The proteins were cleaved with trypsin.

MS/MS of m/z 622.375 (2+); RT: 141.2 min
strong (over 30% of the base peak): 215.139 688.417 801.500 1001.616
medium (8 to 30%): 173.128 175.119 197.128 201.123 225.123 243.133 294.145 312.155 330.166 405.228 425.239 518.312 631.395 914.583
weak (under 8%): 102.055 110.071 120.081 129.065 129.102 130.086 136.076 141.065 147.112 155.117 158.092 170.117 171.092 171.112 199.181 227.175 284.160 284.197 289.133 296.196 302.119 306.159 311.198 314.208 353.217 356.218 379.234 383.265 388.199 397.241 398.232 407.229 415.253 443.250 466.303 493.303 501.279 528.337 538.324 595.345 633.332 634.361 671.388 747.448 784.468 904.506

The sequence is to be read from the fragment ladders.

Precursor (2+) at m/z 622.375: neutral mass 1242.735 Da.

Here is the y series, read from the C-terminus and starting from water plus a proton (19.018):
y1 175.119: +156.101 = R
y2 306.159: +131.040 = M
y3 405.228: +99.069 = V
y4 518.312: +113.084 = L/I
y5 631.395: +113.083 = L/I
y6 688.417: +57.022 = G
y7 801.500: +113.083 = L/I
y8 914.583: +113.083 = L/I
y9 1001.616: +87.033 = S
Going from the last y ion to the whole peptide (MH+): 242.13 = a gap, perhaps E + L/I, or K + N

b series, N-terminal residue first, counted from a proton (1.007):
b2 243.133: +242.126 = a gap, perhaps E + L/I, or K + N
b3 330.166: +87.033 = S
b4 443.250: +113.084 = L/I

Putting the steps together: (242.126 Da)SLLGLLVMR. This is not a full sequence. Each L may be isoleucine.

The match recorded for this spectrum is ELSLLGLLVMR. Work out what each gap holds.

EL weighs 242.127, for the gap of 242.126.
Its calculated mass is 1242.737 Da, and the precursor gives 1242.735.

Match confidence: very strong
Peaks accounted for: 175.12 y1+, 306.16 y2+, 405.23 y3+, 518.31 y4+, 631.40 y5+, 688.42 y6+, 801.50 y7+, 914.58 y8+, 1001.62 y9+, 243.13 b2+, 330.17 b3+, 443.25 b4+, 158.09 y1-NH3+, 289.13 y2-NH3+, 388.20 y3-NH3+, 501.28 y4-NH3+, 671.39 y6-NH3+, 784.47 y7-NH3+, 225.12 b2-H2O+, 312.16 b3-H2O+, 425.24 b4-H2O+, 538.32 b5-H2O+, 595.35 b6-H2O+, 102.06 a1+, 215.14 a2+, 415.25 a4+, 171.11 int LG, 173.13 int LS-CO, 199.18 int LL-CO, 201.12 int LS, 227.18 int LL, 284.20 int LLG, 296.20 int LSL-H2O, 314.21 int LSL, 383.27 int GLLV